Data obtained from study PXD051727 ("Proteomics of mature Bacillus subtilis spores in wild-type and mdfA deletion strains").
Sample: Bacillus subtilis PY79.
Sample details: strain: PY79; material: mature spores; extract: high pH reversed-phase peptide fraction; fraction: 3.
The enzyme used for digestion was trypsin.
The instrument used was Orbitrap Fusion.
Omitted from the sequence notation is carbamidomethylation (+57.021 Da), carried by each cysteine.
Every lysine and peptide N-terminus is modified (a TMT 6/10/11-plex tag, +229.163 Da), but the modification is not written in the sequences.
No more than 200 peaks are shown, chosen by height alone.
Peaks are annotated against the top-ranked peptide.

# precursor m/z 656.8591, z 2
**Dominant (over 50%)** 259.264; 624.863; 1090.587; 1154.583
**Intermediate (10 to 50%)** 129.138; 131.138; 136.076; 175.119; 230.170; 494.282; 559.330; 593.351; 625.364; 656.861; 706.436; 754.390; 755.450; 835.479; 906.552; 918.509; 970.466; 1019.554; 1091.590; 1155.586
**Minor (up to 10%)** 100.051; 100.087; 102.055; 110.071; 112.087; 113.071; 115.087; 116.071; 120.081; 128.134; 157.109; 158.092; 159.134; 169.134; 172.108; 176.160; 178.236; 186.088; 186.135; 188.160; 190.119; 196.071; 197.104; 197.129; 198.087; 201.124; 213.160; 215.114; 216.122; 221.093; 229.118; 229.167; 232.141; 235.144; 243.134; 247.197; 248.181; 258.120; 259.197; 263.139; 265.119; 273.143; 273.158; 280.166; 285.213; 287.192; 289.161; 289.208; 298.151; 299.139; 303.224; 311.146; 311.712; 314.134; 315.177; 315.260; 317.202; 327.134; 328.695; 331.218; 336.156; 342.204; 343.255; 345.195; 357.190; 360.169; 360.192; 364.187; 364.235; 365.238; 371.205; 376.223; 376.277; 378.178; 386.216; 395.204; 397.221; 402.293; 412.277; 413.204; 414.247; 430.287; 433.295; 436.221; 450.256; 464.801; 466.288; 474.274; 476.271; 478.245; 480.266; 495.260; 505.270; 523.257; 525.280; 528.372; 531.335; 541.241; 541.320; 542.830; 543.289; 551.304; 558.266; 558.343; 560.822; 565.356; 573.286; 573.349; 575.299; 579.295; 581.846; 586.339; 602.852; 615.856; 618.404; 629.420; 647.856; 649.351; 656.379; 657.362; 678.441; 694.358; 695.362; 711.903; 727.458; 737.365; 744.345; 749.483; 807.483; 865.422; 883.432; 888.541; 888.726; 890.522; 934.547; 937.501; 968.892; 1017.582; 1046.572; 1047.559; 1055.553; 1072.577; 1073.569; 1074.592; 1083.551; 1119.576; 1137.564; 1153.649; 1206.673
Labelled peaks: 129.138 tag reporter | 131.138 tag reporter | 230.170 intact tag | 656.861 precursor^2 | 754.390 y6 | 755.450 b5 | 918.509 b6 | 559.330 b3 | 970.466 y8 | 136.076 immonium Y | 175.119 y1 | 657.362 precursor^2 isotope | 158.092 y1-NH3 | 727.458 a5 | 215.114 y2-NH3 | 343.255 b1 | 232.141 y2 | 315.260 a1 | 531.335 a3 | 430.287 b2 | 890.522 a6 | 360.192 int PVY | 378.178 y3-NH3 | 737.365 y6-NH3 | 112.087 immonium R-NH3 | 541.241 y4-NH3 | 558.266 y4 | 883.432 y7 | 102.055 immonium E | 395.204 y3 | 647.856 precursor-H2O^2 | 402.293 a2 | 413.204 int SEPV | 523.257 int PVYY | 128.134 tag reporter | 541.320 b3-H2O | 865.422 y7-H2O | 314.134 int SEP | 412.277 b2-H2O | 157.109 y1-H2O
Candidate: LSEPVYYGR
Confidence: 99%
Alternative assignments: none close
Mods: only the fixed ones | Chemical formula: C58[13C]4H94N13[15N]O17 | Theoretical neutral mass: 1311.7026 Da | Explained intensity: 34% | Backbone bonds with an ion: 7 of 8 | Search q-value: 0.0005 | Source protein: Putative membrane protease YugP (yugP, O05248) | Organism: Bacillus subtilis